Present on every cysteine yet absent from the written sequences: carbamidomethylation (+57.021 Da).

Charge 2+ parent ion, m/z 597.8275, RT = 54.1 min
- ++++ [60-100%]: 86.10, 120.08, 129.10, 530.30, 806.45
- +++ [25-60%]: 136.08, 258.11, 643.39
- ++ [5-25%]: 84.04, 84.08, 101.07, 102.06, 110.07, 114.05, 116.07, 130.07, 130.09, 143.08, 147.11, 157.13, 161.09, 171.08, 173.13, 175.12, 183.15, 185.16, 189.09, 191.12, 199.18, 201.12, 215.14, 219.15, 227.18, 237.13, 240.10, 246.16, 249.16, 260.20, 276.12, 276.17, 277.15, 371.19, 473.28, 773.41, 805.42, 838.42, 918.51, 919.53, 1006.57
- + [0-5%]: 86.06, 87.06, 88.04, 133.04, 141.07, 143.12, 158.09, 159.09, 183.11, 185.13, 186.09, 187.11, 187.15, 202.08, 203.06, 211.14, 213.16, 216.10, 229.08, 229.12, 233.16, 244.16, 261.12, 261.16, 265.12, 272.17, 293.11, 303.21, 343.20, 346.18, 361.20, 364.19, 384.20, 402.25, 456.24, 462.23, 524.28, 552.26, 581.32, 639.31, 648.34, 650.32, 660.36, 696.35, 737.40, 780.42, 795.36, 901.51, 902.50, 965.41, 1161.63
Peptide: STSLYIGANLR
Posterior probability: 99%
PTMs: none
Theoretical neutral mass: 1193.6404 Da
Error: +0.0 ppm
Intensity explained: 50%
Protein match: Acetyl-CoA hydrolase (100116975, A0A7M7G6J4)
Taxon: Nasonia vitripennis
Order not shown by the fragments: S1-T2, N9-L10
Fragment assignments: 86.10 (imm(L/I)) | 530.30 (y5) | 806.45 (y7) | 643.39 (y6) | 258.11 (b3-18) | 136.08 (imm(Y)) | 175.12 (y1) | 1006.57 (y9) | 161.09 (a2) | 189.09 (b2) | 919.53 (y8) | 173.13 (int SL-28) | 201.12 (int SL) | 371.19 (b4-18) | 249.16 (int LY-28) | 171.08 (b2-18) | 473.28 (y4) | 276.12 (b3) | 277.15 (int LY) | 364.19 (int SLY) | 346.18 (int SLY-18) | 158.09 (y1-17) | 402.25 (y3) | 186.09 (int AN) | 902.50 (y8-17) | 183.11 (int SL-18) | 552.26 (b5) | 87.06 (imm(N))

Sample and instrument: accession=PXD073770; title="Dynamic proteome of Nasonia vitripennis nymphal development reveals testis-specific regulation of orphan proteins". The material is from Nasonia vitripennis. The enzyme used for digestion was trypsin. Instrument of acquisition: Q Exactive HF.